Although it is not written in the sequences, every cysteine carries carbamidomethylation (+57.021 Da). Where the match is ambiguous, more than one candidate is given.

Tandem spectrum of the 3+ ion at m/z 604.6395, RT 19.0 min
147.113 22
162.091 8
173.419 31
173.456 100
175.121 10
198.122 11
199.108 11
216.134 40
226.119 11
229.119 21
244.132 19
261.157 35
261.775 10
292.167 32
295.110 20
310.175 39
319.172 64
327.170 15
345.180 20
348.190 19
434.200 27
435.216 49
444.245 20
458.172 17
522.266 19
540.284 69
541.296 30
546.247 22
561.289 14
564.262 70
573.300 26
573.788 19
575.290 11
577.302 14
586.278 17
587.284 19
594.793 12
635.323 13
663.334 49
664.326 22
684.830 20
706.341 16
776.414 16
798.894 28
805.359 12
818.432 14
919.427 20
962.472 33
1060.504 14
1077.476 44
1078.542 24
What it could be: {"SKEVYKN[+0.9840]GELVESSNK": "strong"}
PTMs: deamidation on N7; Calculated monoisotopic mass: 1810.8949 Da; Share of listed intensity explained: 40%; Backbone bonds with an ion: 11 of 15; From protein: MORN repeat protein (HMPREF0397_0588, D5RBK3); Species: Fusobacterium nucleatum; Observed mass: 1810.897 Da; Residues the ladder does not order: S1-K2, Y5-N7, G8-E9
Marked peaks: 564.262 y5; 435.216 y4; 663.334 y6; 216.134 b2; 261.157 y2; 962.472 y9; 798.894 y14++; 147.113 y1; 546.247 y5-H2O; 444.245 b4; 345.180 b3; 684.830 y12++; 244.132 y2-NH3; 348.190 y3; 776.414 y7; 327.170 b3-H2O; 594.793 y11-NH3++; 575.290 b10++; 198.122 b2-H2O; 199.108 b2-NH3

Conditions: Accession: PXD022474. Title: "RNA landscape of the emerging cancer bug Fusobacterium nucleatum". Sample from Fusobacterium nucleatum subsp. nucleatum ATCC 23726. Proteins alkylated, acetone precipitated and trypsin digested; peptides desalted and analysed by nano LC-MS/MS on an Orbitrap Fusion with PicoView ion source. Conditions of this sample: strain: ATCC 23726. Enzymatic digestion was performed using trypsin. Data were collected with HCD fragmentation on Orbitrap Fusion.